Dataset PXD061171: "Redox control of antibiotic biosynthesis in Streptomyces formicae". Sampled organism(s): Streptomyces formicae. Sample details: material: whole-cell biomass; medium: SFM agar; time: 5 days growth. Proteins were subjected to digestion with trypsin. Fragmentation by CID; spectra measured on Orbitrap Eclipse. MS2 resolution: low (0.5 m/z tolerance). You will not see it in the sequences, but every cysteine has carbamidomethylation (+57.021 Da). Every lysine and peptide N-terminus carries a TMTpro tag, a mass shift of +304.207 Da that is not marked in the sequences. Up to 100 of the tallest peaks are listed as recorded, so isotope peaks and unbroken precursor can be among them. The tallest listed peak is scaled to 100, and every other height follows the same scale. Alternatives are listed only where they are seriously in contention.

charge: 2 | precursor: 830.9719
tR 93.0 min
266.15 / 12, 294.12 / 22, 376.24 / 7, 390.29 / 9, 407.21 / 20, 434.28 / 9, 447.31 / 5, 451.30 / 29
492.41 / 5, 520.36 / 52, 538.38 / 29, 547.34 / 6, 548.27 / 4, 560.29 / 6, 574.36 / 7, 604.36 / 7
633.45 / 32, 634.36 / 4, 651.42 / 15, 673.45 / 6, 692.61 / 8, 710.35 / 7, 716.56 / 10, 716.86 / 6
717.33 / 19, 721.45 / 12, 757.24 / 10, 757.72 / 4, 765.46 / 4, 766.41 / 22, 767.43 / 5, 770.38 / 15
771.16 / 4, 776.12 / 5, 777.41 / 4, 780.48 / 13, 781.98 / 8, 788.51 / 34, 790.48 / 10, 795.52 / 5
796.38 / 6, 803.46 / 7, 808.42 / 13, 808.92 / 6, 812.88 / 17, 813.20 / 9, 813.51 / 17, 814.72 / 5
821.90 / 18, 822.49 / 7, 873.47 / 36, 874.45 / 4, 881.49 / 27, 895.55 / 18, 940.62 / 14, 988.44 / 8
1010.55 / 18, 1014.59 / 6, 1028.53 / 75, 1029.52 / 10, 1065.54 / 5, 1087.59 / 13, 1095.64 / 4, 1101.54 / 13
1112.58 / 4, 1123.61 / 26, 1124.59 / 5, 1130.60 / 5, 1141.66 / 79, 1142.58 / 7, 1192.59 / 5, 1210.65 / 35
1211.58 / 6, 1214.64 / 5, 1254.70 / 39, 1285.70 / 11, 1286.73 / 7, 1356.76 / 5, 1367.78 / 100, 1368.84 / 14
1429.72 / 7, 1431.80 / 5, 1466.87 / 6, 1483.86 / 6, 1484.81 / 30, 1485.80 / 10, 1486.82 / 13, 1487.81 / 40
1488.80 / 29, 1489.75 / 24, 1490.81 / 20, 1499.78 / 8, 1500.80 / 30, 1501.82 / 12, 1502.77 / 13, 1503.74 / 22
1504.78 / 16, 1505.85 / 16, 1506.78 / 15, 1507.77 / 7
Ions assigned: 574.36 y4, 873.47 y7 +GLE, 988.44 y8 +D, 1101.54 y9 +L, 1214.64 y10 +L, 1285.70 y11 +A, 376.24 b1 +A, 447.31 b2 +A, 560.29 b3 +L, 673.45 b4 +L, 788.51 b5 +D, 1087.59 b8 +GLE, 1486.82 b11 +WNV, 770.38 b5-H2O, 940.62 b7-H2O, 821.90 prec-H2O 2+, 874.45 y7 iso1, 1286.73 y11 iso1
Best hit: AALLDGLEWNVR
Certainty: 90%
Elemental formula: C69[13C]7H122N18[15N]2O21
Precursor error: +1.4 ppm
Taxon: Streptomyces formicae
Observed mass: 1659.929 Da
Residues the ladder does not order: G6-E8, W9-V11